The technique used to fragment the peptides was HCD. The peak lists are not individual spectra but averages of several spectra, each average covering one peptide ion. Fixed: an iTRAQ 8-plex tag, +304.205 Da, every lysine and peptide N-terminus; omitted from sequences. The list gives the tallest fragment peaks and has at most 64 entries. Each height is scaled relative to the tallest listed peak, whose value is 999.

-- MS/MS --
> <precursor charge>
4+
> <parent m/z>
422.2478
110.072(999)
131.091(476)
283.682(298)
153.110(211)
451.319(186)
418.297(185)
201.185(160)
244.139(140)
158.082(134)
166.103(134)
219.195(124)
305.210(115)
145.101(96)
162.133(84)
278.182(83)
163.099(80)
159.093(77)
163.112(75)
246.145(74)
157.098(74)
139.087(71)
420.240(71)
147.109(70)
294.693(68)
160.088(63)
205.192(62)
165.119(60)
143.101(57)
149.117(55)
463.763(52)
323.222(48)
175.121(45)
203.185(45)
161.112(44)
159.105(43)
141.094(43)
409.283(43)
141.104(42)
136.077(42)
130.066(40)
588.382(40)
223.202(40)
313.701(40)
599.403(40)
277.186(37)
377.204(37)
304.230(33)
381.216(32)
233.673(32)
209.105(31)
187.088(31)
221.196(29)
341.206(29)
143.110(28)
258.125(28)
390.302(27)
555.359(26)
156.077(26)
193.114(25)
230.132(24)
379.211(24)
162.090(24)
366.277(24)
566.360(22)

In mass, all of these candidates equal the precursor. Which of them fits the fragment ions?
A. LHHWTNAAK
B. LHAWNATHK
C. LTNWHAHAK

LHAWNATHK, listed as B. Ion matches (b and y): 4 for A, 8 for B and 2 for C.

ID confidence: 99%
Peak labels: Imm-H at 110.072, Imm-W at 159.093, b2 2+ at 278.182, y2 2+ at 294.693, whole tag at 305.210, b3 2+ at 313.701, a1 at 390.302, b1 at 418.297, y1 at 451.319, b5 2+ at 463.763, b2 at 555.359, y2 at 588.382